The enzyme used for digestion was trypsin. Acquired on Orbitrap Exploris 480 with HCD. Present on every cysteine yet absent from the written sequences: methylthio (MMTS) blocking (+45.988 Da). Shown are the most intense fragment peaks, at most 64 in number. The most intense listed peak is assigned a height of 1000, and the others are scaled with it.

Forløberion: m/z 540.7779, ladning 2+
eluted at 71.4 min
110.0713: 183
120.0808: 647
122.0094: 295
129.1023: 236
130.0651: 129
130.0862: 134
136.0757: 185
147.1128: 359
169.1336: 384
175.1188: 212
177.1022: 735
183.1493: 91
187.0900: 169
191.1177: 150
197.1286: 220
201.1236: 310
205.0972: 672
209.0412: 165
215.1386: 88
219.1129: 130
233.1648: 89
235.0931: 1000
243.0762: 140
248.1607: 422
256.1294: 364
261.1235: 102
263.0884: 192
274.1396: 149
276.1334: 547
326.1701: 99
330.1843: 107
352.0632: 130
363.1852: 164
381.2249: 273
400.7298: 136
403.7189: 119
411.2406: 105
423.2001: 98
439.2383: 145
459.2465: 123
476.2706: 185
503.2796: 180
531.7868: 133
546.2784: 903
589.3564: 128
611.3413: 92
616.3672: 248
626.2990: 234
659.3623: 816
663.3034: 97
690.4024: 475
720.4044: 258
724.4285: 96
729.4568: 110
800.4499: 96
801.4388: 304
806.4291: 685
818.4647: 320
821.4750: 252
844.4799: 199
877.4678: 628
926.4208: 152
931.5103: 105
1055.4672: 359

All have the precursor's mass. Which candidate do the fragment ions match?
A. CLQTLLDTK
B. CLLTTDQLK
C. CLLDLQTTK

A fits best. How many b and y ions match? 8 for A, 4 for B and 4 for C.

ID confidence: confident, 99%
Peaks accounted for: 122.0094 (a1) | 129.1023 (y1-H2O) | 130.0862 (y1-NH3) | 147.1128 (y1) | 235.0931 (a2) | 248.1607 (y2) | 263.0884 (b2) | 363.1852 (y3) | 400.7298 (y7-H2O++) | 459.2465 (y4-NH3) | 476.2706 (y4) | 589.3564 (y5) | 690.4024 (y6) | 800.4499 (y7-H2O) | 801.4388 (y7-NH3) | 818.4647 (y7)
Probably mixed in: CSDILNEIK [z=2] - 352.0632 (b3) | 503.2796 (y4) | 616.3672 (y5) | 844.4799 (y7) | 931.5103 (y8)